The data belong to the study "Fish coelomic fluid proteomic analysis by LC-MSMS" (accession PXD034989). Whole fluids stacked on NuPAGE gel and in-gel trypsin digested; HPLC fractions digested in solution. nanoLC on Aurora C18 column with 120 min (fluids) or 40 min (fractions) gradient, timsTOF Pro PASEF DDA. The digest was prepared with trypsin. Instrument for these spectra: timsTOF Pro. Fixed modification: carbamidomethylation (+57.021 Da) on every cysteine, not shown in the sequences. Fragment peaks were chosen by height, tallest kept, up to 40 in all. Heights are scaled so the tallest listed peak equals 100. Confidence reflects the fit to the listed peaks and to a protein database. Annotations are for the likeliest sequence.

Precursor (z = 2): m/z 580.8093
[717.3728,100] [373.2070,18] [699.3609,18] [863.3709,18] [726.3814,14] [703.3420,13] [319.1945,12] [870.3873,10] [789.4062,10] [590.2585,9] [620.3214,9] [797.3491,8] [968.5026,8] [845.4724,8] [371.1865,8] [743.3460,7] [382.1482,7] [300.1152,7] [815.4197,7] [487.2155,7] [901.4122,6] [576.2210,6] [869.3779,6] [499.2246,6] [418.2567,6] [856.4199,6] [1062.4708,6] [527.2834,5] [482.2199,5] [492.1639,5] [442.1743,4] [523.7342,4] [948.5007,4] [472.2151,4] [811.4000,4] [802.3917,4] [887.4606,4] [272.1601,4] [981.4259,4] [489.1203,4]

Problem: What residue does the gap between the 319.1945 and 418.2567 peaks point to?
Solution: The spacing of 99.0622 matches valine (V), whose residue mass is 99.0684.

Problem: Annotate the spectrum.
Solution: 319.1945 -> y_3+; 418.2567 -> y_4+; 620.3214 -> y_6+; 717.3728 -> y_7+; 845.4724 -> y_8+; 743.3460 -> b_7+; 699.3609 -> y_7-H2O+; 272.1601 -> int. VTA; 300.1152 -> int. PSD

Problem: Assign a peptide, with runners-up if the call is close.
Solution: DSLKPSDVTAK
Confidence: 99%
Probable co-eluting peptide: VAQCLGCPEK, 2+, precursor 581.27. Ions: 373.2070 -> y_3+; 590.2585 -> y_5+; 703.3420 -> y_6+; 863.3709 -> y_7+